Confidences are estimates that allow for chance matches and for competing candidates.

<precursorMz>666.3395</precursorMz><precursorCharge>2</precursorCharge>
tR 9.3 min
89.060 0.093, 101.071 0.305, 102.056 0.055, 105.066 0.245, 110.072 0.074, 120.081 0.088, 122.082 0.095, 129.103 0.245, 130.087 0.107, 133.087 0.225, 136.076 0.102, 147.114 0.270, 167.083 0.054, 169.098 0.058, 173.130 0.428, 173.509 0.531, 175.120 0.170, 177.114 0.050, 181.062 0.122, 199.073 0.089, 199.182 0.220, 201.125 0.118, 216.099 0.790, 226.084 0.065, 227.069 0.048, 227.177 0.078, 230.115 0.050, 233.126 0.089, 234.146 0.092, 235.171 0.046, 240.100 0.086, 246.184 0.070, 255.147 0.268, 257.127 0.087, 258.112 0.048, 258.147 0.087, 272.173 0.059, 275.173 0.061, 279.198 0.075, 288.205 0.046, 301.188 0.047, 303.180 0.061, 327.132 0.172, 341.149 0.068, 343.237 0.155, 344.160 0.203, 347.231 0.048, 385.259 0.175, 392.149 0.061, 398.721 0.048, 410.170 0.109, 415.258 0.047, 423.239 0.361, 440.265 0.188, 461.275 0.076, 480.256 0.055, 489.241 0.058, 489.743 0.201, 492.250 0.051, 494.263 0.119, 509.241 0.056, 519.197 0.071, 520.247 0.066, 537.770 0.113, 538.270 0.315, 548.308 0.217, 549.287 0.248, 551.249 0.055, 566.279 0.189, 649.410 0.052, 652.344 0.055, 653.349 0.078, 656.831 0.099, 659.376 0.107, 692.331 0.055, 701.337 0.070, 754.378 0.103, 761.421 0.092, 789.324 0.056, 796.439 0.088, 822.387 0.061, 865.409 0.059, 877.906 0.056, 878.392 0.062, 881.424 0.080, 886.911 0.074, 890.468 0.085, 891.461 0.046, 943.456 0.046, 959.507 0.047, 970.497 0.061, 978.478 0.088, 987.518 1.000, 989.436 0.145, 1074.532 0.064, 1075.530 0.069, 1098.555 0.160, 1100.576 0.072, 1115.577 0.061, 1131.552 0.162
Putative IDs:
1) SIGDYHSTQPVK (confident, 99%)
Chemical formula: C58H90N16O20 | Theoretical neutral mass: 1330.6517 Da | Precursor error: +9.5 ppm | Explained intensity: 24% | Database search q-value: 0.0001 | Source protein: Phosphoadenosine phosphosulfate reductase (MET16, P18408) | Observed mass: 1330.664 Da
Peak assignments: 101.071 = imm(Q) | 110.072 = imm(H) | 129.103 = y(1)-H2O | 130.087 = y(1)-NH3 | 136.076 = imm(Y) | 147.114 = y(1) | 173.130 = a(2) | 201.125 = b(2) | 246.184 = y(2) | 258.147 = b(3) | 343.237 = y(3) | 398.721 = y(7) 2+ | 480.256 = y(8) 2+ | 537.770 = y(9) 2+ | 566.279 = y(10) 2+ | 659.376 = y(6) | 796.439 = y(7) | 959.507 = y(8) | 989.436 = b(9) | 1074.532 = y(9) | 1075.530 = y(9) isotope | 1131.552 = y(10)

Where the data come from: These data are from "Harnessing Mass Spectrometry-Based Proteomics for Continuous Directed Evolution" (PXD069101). The sample derives from Saccharomyces cerevisiae. Sample details: method: nano C18 LC, Orbitrap Fusion DDA, label-free. Digestion protease: trypsin. Acquired with HCD fragmentation.